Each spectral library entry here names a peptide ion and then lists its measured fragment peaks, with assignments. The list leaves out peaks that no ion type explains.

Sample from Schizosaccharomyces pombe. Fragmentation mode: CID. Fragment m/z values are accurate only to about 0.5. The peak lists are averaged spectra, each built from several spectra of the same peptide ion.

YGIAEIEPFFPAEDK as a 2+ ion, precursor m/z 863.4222
506.2 41 a5
534.2 79 b5
559.3 350 y5
560.4 68 y5 iso1
619.3 57 a6
647.4 106 b6
706.3 87 y6
707.3 34 y6 iso1
758.4 75 b7-H2O
776.4 242 b7
777.4 61 b7 iso1
853.4 52 y7
854.5 56 precursor-H2O^2
950.4 999 y8
951.4 362 y8 iso1
1020.5 67 b9
1079.6 539 y9
1080.5 233 y9 iso1
1167.6 248 b10
1168.5 117 b10 iso1
1192.5 297 y10
1193.5 151 y10 iso1
1321.6 134 y11
1322.5 58 y11 iso1
1392.6 111 y12
1393.5 57 y12 iso1
1464.6 48 b13
1465.7 46 b13 iso1
Match confidence: confident